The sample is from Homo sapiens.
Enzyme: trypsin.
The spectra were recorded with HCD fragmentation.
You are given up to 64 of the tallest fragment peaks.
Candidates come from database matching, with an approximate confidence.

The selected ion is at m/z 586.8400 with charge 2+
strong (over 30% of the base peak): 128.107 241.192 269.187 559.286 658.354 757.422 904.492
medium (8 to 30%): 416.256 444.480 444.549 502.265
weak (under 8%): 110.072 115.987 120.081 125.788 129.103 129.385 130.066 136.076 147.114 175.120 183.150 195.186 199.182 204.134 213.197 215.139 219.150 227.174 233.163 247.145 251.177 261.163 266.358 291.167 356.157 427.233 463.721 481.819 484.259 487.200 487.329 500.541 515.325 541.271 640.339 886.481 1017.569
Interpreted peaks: y1+ +K = 147.114, y2+ +G = 204.134, y3+ +S = 291.167, y6+ +GPG = 502.265, y7+ +G = 559.286, y8+ +V = 658.354, y9+ +V = 757.422, y10+ +F = 904.492, y11+ +I = 1017.569, b2+ +(+42.01)-II = 269.187, b3+ +F = 416.256, b4+ +V = 515.325, y1-H2O+ = 129.103, y5-H2O+ = 427.233, y7-H2O+ = 541.271, y8-H2O+ = 640.339, y10-H2O+ = 886.481, b2-H2O+ = 251.177, a1+ = 128.107, a2+ = 241.192, a4+ = 487.329, int(FV-CO) = 219.150, int(IF-CO) = 233.163, int(FV) = 247.145, int(IF) = 261.163, F immonium = 120.081
Possible sequences: {"(+42.01)-IIFVVGGPGSGK": "99%"}
Modifications: acetylation on the N-terminus | Molecular formula: C55H89N13O15 | Calculated monoisotopic mass: 1171.6601 Da | Mass error: +4.5 ppm | Matched intensity: 90% | From protein: Adenylate kinase isoenzyme 1 (AK1, P00568) | Residues: 10-21 | Taxon: Homo sapiens | Measured neutral mass: 1171.665 Da | Order not fixed by the main ion series: G7-G9